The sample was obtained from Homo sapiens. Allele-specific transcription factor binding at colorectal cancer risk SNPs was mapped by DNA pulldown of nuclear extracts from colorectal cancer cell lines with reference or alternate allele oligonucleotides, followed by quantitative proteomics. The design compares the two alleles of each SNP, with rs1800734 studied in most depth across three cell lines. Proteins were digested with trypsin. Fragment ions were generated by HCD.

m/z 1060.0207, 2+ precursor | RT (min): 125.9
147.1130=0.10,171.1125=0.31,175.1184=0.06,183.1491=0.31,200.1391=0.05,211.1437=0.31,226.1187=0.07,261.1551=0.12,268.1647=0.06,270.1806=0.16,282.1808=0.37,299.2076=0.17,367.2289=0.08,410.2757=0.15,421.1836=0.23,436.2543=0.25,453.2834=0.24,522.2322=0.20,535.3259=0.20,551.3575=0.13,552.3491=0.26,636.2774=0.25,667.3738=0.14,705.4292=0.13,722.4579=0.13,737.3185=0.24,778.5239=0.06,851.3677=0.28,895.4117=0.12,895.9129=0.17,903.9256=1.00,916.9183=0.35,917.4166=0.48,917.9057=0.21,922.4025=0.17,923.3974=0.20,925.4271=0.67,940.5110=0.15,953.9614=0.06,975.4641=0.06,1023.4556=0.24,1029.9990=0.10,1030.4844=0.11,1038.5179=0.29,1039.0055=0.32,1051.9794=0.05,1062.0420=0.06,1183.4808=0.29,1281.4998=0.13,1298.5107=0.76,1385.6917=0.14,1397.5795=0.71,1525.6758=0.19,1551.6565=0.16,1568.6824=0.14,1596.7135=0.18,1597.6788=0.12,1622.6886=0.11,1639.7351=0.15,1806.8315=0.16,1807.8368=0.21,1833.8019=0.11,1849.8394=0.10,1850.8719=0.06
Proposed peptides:
#1 GIVPLAK[Carbamyl]VDC[Carbamidomethyl]TANTNTC[Carbamidomethyl]NK (prob. 99%)
Elemental formula: C86H147N27O31S2; Precursor error: +3.3 ppm; Matched intensity: 62%; Organism: Homo sapiens; Order not fixed by the main ion series: G1-I2
Labelled peaks: 147.1130 y1; 261.1551 y2; 421.1836 y3; 522.2322 y4; 636.2774 y5; 737.3185 y6; 851.3677 y7; 922.4025 y8; 1023.4556 y9; 1183.4808 y10; 1298.5107 y11; 1397.5795 y12; 1568.6824 y13; 1639.7351 y14; 1849.8394 y16; 925.4271 y16 2+; 171.1125 b2; 270.1806 b3; 367.2289 b4; 551.3575 b6; 722.4579 b7; 1281.4998 y11-NH3; 1551.6565 y13-NH3; 1622.6886 y14-NH3; 916.9183 y16-NH3 2+; 705.4292 b7-NH3; 183.1491 int(PL-CO); 211.1437 int(PL); 282.1808 int(PLA); 453.2834 int(PLAK[Carbamyl]); 552.3491 int(PLAK[Carbamyl]V); 667.3738 int(PLAK[Carbamyl]VD); 917.4166 y16-NH3 2+ M+1